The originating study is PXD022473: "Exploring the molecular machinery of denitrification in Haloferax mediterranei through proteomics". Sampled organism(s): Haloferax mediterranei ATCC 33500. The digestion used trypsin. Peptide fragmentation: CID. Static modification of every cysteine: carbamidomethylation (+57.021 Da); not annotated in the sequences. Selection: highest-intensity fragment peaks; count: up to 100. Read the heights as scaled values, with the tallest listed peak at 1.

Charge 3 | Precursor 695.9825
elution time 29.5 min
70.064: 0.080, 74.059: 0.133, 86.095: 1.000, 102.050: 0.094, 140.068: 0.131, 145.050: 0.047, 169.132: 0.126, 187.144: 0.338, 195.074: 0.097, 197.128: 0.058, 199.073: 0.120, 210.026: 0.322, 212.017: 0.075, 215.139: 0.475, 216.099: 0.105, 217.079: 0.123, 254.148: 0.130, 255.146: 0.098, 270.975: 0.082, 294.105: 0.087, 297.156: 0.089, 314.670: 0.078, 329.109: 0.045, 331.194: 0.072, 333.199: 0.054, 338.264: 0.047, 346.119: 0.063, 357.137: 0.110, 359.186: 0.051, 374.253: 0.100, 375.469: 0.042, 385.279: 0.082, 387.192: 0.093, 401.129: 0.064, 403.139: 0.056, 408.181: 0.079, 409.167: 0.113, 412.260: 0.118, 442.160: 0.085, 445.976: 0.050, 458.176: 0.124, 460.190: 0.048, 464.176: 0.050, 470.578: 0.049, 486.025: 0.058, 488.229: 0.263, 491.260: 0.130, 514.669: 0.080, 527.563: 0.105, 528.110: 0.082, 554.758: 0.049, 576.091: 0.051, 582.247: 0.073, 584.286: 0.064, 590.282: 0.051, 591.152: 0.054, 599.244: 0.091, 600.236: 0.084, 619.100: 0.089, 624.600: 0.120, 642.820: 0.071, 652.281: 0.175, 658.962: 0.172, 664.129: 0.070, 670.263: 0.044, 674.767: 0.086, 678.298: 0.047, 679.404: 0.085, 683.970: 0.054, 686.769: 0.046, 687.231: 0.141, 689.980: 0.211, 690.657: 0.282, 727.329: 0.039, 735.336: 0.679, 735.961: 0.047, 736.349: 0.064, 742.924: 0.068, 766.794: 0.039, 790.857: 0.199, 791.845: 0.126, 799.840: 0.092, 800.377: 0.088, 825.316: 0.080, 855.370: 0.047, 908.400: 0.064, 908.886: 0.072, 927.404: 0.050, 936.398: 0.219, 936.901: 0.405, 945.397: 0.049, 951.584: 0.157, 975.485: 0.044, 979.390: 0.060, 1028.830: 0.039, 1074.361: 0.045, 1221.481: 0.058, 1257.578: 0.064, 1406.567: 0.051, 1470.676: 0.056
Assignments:
  70.06 immonium P
  74.06 immonium T
  86.10 immonium L/I
  187.14 a2
  197.13 b2-H2O
  215.14 b2
  254.15 b3-H2O
  331.19 a4
  359.19 b4
  488.23 b5
  491.26 y4
  624.60 y17^3
  670.26 internal PDDNLD
  678.30 y12-NH3^2
  689.98 prec-H2O^3
  735.34 y13^2
  790.86 y14-H2O^2
  799.84 y14^2
  855.37 y15-H2O^2
  927.40 y17-H2O^2
  936.40 y17^2
  936.90 y17^2+i
  1257.58 y11
Best match: LTGSEEPDDNLDTAHTTNR (prob. 0.90)
Chemical formula: C83H132N26O37
Precursor error: +0.5 ppm
Intensity explained: 43%
Residues whose order the peaks leave open: L1-T2, G3-S4, P7-D8, D9-H15, T16-R19